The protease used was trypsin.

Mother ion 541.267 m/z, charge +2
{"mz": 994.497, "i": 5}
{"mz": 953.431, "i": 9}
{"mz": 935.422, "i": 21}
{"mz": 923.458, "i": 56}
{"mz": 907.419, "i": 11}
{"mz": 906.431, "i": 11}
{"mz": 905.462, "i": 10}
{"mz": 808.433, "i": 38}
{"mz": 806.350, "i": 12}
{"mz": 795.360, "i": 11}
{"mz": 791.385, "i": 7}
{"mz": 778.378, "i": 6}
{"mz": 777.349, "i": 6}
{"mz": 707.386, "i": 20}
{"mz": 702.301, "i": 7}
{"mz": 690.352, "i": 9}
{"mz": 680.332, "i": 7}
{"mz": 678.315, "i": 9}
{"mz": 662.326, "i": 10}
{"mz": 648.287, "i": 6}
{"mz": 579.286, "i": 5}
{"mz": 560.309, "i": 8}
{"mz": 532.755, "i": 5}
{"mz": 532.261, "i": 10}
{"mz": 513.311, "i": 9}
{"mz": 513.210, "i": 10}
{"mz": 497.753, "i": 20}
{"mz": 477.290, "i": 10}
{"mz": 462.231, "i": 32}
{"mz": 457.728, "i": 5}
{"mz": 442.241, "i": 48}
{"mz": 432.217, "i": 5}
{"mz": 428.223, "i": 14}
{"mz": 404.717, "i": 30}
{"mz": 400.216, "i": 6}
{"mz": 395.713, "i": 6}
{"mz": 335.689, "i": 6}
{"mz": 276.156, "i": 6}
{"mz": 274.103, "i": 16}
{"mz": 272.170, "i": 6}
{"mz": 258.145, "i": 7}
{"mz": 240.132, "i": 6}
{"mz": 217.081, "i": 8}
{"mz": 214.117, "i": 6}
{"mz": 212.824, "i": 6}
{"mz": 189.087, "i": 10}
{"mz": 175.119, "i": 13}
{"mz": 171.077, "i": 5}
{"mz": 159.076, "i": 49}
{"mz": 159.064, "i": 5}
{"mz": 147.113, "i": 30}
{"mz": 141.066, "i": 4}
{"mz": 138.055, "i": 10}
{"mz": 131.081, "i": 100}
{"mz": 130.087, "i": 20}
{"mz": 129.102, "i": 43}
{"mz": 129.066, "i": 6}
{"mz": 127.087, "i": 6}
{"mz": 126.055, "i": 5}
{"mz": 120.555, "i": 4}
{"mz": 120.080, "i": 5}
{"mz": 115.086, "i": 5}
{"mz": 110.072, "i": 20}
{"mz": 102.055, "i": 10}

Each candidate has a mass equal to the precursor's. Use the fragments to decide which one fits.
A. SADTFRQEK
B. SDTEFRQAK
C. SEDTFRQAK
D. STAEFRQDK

A, that is, SADTFRQEK. Totals of matched b and y ions: 14 for A, 4 for B, 5 for C and 5 for D.

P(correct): 0.99
Marked peaks: 147.113 is y1+ +K, 276.156 is y2+ +E, 560.309 is y4+ +RQ, 707.386 is y5+ +F, 808.433 is y6+ +T, 404.717 is y6++, 923.458 is y7+ +D, 462.231 is y7++, 994.497 is y8+ +A, 497.753 is y8++, 159.076 is b2+ +SA, 274.103 is b3+ +D, 678.315 is b6+ +TFR, 935.422 is b8+ +QE, 129.102 is y1-H2O+, 130.087 is y1-NH3+, 258.145 is y2-H2O+, 690.352 is y5-NH3+, 395.713 is y6-H2O++, 905.462 is y7-H2O+, 906.431 is y7-NH3+, 141.066 is b2-H2O+, 131.081 is a2+, 532.261 is p-H2O++, 532.755 is p-NH3++, 189.087 is DT-CO internal, 217.081 is DT internal, 102.055 is immonium E, 120.080 is immonium F